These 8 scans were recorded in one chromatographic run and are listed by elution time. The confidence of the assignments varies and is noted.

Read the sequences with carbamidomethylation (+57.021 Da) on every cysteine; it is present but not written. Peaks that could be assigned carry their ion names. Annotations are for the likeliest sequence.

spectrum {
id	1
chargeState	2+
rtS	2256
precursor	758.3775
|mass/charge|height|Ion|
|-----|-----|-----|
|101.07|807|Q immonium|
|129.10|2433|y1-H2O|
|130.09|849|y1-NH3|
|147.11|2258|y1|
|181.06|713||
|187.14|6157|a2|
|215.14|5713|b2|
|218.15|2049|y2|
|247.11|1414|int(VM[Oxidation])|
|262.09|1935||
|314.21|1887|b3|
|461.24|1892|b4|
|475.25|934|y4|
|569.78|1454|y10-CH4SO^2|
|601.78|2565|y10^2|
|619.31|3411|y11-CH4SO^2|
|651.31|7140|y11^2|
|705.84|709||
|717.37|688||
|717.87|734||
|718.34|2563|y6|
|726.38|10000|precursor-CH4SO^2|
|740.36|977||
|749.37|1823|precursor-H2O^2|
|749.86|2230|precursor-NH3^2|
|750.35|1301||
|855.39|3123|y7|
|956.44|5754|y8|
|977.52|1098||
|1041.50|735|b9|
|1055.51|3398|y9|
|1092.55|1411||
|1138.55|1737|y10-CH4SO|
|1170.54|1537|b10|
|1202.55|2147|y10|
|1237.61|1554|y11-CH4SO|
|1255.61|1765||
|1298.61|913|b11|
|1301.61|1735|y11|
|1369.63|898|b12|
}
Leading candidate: TIVM[Oxidation]VTHNEEQAK, probability 99%
Modifications: oxidation on M4
Precursor mass error: +0.4 ppm
Observed mass: 1514.740 Da
Residues the ladder does not order: T1-I2, N8-E9

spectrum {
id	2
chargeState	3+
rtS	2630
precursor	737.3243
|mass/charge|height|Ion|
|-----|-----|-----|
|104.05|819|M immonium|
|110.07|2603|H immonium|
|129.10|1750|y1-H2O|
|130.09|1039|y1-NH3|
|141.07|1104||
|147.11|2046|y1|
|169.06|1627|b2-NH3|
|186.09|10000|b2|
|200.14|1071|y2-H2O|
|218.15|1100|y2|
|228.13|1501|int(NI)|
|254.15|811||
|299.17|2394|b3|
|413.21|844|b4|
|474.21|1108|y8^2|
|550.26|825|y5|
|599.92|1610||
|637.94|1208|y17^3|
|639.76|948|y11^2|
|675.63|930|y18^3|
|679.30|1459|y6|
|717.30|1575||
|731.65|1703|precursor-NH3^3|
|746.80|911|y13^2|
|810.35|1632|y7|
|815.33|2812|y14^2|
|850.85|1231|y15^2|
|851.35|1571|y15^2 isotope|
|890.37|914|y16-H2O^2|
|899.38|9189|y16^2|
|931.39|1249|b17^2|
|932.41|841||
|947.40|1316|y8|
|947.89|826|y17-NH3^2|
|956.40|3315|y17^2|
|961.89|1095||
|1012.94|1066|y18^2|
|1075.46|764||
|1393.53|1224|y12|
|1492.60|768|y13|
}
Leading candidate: ANINPAHVDSEDHMESNMAK, probability 99%
Modifications: none
Precursor mass error: -0.8 ppm
Protein match: Elongation factor Ts (tsf, A0A415MTS2)
Observed mass: 2208.951 Da
Residues the ladder does not order: A1-N2, S10-D12, S16-N17

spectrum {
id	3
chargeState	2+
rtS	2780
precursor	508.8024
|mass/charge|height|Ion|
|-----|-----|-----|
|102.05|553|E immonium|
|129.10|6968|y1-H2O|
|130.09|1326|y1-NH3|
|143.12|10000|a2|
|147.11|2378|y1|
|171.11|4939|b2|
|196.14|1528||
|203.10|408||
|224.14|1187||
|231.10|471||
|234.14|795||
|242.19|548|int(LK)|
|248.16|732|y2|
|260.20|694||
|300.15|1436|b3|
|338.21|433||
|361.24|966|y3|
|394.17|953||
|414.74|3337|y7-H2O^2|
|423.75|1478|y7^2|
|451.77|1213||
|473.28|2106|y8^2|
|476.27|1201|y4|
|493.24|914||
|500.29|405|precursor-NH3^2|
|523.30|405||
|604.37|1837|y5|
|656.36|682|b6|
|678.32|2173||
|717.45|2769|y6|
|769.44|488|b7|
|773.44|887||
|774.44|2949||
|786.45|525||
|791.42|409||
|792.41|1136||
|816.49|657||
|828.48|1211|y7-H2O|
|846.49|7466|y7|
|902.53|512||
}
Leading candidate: AVELKDLTK, probability 99%
Modifications: none
Precursor mass error: -1.1 ppm
Protein match: Proline--tRNA ligase (proS, A0A139L347)
Observed mass: 1015.590 Da
Residues the ladder does not order: none

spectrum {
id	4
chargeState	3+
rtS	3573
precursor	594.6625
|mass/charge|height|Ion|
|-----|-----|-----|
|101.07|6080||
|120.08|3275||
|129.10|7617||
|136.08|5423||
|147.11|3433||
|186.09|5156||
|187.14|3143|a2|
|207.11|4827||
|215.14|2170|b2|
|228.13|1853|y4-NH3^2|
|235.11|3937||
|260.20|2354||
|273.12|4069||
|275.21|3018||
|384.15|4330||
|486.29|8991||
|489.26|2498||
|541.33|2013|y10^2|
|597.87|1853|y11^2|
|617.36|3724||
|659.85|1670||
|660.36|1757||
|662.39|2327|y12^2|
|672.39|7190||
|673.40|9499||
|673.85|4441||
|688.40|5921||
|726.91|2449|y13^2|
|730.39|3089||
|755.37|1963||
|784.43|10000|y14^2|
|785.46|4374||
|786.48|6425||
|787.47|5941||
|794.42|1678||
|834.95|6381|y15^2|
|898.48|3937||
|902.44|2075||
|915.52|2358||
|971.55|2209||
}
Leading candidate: LTDEELAARPITPVTR, probability 90%
Modifications: none
Precursor mass error: -1.5 ppm
Protein match: Dihydroxy-acid dehydratase (ilvD, A0A6N2R931)
Observed mass: 1780.966 Da
Residues the ladder does not order: A7-R16

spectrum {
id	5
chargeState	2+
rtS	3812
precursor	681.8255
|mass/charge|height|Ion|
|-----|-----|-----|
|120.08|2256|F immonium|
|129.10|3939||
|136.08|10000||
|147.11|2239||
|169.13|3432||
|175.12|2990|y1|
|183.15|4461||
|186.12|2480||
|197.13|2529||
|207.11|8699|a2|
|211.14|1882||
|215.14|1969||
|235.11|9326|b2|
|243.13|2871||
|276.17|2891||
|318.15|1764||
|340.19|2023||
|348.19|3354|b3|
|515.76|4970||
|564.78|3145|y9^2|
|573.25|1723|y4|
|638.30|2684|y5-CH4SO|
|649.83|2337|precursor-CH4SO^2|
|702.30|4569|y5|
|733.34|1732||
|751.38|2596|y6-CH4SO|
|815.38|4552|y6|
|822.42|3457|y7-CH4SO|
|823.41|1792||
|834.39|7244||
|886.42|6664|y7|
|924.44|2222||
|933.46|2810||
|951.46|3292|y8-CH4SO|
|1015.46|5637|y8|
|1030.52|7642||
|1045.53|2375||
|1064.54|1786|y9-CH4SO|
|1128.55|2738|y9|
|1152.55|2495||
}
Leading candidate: SFLEALEM[Oxidation]NHR, probability 99%
Modifications: oxidation on M8
Precursor mass error: -2.4 ppm
Protein match: ATP synthase subunit alpha (atpA, A0A6N2U709)
Observed mass: 1361.636 Da
Residues the ladder does not order: S1-F2, M8-H10
Another precursor seems to contribute: LGYPVTIDNDTR (2+), giving y2 276.17, y6 733.34, y7 834.39, y8 933.46, y9 1030.52

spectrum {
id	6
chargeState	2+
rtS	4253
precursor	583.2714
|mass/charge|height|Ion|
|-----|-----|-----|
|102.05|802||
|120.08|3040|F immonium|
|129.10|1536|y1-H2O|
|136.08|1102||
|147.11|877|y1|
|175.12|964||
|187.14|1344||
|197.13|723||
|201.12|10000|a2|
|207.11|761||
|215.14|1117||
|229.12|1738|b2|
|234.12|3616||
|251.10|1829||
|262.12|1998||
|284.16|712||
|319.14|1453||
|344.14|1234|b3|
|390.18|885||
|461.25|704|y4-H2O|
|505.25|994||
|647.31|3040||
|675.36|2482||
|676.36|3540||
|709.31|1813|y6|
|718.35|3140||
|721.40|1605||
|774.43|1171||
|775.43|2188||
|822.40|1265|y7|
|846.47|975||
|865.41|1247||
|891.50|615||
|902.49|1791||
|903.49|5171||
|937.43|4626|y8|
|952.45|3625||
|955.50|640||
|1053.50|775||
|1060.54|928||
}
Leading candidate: DIDIDDNAFK, probability 90%
Modifications: none
Precursor mass error: -1.4 ppm
Observed mass: 1164.528 Da
Residues the ladder does not order: D1-I2, D5-F9
Another precursor seems to contribute: NFGAVGIGLCR (2+), giving y1 175.12, b2 262.12, b3 319.14, b4 390.18, y4 505.25, y6 675.36, y7 774.43, y9 902.49

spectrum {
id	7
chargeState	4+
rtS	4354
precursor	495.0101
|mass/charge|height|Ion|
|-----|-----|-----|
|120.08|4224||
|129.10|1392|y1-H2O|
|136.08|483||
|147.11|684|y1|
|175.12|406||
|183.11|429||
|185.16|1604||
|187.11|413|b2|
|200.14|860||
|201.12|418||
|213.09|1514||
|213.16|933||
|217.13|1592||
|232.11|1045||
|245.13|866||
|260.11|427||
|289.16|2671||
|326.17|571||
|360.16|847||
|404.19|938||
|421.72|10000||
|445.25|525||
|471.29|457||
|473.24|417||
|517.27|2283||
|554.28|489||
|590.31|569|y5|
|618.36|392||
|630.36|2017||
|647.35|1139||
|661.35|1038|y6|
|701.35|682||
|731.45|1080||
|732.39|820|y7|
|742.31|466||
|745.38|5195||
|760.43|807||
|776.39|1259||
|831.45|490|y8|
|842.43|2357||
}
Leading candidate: VSEM[Oxidation]IDKLVDVAAAEKDK, probability 90%
Modifications: oxidation on M4
Precursor mass error: -1.2 ppm
Observed mass: 1976.011 Da
Residues the ladder does not order: V1-S2, E3-D10, A14-D17
Another precursor seems to contribute: FPDILDNR (2+), giving y1 175.12, b2 245.13, y2 289.16, b3 360.16, y3 404.19, b4 473.24, y4 517.27, y5 630.36, b6 701.35, y6 745.38, y7 842.43

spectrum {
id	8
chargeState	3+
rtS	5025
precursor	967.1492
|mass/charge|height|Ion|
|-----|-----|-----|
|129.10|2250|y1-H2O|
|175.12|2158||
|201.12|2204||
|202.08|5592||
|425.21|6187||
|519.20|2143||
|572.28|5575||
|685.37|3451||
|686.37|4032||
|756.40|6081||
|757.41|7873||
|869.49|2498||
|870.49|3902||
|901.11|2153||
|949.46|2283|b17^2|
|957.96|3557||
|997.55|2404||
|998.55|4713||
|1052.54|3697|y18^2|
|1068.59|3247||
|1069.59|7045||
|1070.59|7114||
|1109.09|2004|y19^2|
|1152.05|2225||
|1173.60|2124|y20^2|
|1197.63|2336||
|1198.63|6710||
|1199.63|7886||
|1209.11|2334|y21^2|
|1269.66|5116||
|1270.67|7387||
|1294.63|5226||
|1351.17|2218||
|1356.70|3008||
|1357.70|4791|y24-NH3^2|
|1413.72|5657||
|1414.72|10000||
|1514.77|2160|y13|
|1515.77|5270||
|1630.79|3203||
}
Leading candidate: [Gln->pyro-Glu]-QGKDAAEIYIQQGRQDLADEELAQVK, probability 60% or anything else, probability 40%
Observed mass: 2898.426 Da
Another precursor seems to contribute: SNTDTGSAEAQIALFSYR (2+), giving y1 175.12, b2 202.08, y3 425.21, b5 519.20, y4 572.28, y5 685.37, y6 756.40, y7 869.49, y8 997.55, y10 1197.63

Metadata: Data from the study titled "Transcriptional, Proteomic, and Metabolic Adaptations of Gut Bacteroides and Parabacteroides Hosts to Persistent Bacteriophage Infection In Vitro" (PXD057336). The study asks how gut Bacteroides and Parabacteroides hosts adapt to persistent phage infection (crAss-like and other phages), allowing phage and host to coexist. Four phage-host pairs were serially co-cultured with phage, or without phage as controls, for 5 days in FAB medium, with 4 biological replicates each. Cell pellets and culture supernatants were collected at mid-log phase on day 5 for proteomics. Proteins were cut into peptides with trypsin. MS2 spectra: HCD, acquired on Orbitrap Exploris 480.